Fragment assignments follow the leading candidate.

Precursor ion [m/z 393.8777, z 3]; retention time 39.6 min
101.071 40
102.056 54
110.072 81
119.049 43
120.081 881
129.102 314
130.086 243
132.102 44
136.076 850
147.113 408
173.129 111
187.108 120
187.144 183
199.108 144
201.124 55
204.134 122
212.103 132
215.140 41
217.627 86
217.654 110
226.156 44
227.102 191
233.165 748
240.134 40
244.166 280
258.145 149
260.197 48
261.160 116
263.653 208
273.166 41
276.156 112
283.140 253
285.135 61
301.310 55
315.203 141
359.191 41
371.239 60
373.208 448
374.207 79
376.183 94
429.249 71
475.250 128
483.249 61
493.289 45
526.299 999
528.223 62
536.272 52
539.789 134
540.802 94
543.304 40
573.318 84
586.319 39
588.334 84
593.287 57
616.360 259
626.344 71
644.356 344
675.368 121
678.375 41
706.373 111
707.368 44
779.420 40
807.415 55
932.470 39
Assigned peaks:
imm. E: 102.056
y(1)-H2O: 129.102
y(1)-NH3: 130.086
imm. Y: 136.076
y(1): 147.113
y(3)^2: 187.108
a(2): 187.144
b(2): 215.140
y(2)-H2O: 258.145
y(2): 276.156
b(3): 371.239
y(3): 373.208
y(8)^2: 483.249
y(4): 536.272
y(9)^2: 539.789
b(5): 573.318
a(6): 616.360
b(6)-H2O: 626.344
b(6): 644.356
a(7): 779.420
b(7): 807.415
Peptide: TLRVCAYPEK (0.99)
Monoisotopic mass: 1178.6118 Da
Precursor mass error: -0.4 ppm
Share of listed intensity explained: 39%
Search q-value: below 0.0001
Protein match: WD repeat-containing protein 47 (Wdr47, Q8CGF6)
Location: 630-639
Species: Mus musculus
Observed mass: 1178.611 Da

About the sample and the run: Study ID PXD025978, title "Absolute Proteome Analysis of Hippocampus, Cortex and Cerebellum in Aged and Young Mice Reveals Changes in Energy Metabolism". Source species: Mus musculus. The sample: strain: C57BL/10J; extract: SDS lysate, MED FASP LysC and trypsin digest. The proteins had been digested by trypsin. The spectra come from Q Exactive HF, and fragmentation was by HCD.